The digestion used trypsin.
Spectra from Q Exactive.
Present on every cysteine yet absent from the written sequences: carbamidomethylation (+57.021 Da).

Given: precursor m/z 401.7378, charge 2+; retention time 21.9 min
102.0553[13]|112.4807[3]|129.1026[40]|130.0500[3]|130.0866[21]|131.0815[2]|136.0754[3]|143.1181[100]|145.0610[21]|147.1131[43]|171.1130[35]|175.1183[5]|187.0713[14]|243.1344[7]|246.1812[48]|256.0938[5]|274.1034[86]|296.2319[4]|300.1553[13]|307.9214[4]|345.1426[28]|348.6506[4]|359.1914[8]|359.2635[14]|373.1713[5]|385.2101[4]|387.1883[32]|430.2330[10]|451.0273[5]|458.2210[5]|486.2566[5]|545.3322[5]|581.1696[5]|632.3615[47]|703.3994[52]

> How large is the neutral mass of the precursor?
801.461 Da, calculated as (m/z − 1.00728) × 2.

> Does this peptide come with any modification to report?
No modifications to list.

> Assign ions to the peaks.
147.11 = y1; 246.18 = y2; 359.26 = y3; 545.33 = y5; 632.36 = y6; 703.40 = y7; 171.11 = b2; 129.10 = y1-H2O; 130.09 = y1-NH3; 143.12 = a2; 145.06 = int(SG); 187.07 = int(GE); 243.13 = int(EI); 256.09 = int(SGE-H2O); 274.10 = int(SGE); 300.16 = int(GEI); 345.14 = int(ASGE); 387.19 = int(SGEI); 102.06 = immonium E

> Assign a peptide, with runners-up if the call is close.
VASGEIVK
Match probability: 0.99

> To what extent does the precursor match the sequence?
We calculate m/z 401.7371, so the error is +1.8 ppm.

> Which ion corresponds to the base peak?
m/z 143.1181 represents a2, namely the first 2 residues (VA), charge 1+, minus CO.

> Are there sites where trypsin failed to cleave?
There are none.

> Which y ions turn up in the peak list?
y1, y2, y3, y5, y6 and y7.